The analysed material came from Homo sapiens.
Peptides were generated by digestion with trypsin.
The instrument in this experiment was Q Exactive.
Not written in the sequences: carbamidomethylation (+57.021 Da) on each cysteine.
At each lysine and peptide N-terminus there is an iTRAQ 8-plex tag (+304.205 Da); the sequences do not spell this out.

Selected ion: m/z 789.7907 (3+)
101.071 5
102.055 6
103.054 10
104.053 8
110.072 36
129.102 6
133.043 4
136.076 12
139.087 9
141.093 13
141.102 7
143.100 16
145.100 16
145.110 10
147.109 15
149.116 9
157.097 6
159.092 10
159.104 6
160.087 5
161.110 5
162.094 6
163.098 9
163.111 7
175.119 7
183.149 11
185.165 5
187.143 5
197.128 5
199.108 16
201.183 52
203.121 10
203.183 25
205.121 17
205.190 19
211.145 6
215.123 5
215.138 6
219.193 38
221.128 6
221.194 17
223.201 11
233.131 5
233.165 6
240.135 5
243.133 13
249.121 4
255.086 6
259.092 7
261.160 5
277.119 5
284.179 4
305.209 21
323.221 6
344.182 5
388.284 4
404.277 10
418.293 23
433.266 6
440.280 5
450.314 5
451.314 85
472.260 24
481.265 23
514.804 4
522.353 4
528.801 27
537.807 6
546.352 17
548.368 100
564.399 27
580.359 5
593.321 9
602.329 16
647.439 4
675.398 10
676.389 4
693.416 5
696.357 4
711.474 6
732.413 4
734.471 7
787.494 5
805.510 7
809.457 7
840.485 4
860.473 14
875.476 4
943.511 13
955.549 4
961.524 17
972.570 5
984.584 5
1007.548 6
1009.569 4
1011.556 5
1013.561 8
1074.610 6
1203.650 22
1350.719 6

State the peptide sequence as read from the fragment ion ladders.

For precursor m/z 789.7907 and charge 3+: neutral mass 2366.350 Da.

y ladder as read from the C-terminus, with water plus a proton (19.018) as the base:
y1 451.314: +432.296 = K(+304.21)
y2 548.368: +97.054 = P
y3 647.439: +99.071 = V
y4 734.471: +87.032 = S
y5 805.510: +71.039 = A
Step from the final y ion to the whole peptide (MH+): 1561.85 = residues left unassigned

Reading from the N-terminal end, the b series starts at a proton (1.007):
b1 418.293: +417.286 = L/I with the terminal +304.21
b2 546.352: +128.059 = Q
b3 675.398: +129.046 = E
b4 732.413: +57.015 = G
b5 860.473: +128.060 = Q
b6 961.524: +101.051 = T
b7 1074.610: +113.086 = L/I
b8 1203.650: +129.040 = E
b9 1350.719: +147.069 = F

From b 1350.719, y 805.510 and the neutral mass: 212.14 = a gap (could be L/I + V, in either order)

That gives LQEGQTLEF<gap 212.14>ASVPK; these steps do not settle the rest. Read L as L or I.

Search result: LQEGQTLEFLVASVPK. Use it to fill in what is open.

Gap 212.14 -> LV (212.152)
Peptide mass: 2366.367 Da (calculated).

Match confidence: 0.99
Fragment annotation: 101.07 -> Q immonium, 102.06 -> E immonium, 344.18 -> int TLE, 418.29 -> b1, 451.31 -> y1, 546.35 -> b2, 548.37 -> y2, 647.44 -> y3, 675.40 -> b3, 732.41 -> b4, 734.47 -> y4, 787.49 -> y5-H2O, 805.51 -> y5, 860.47 -> b5, 943.51 -> b6-H2O, 961.52 -> b6, 1074.61 -> b7, 1203.65 -> b8, 1350.72 -> b9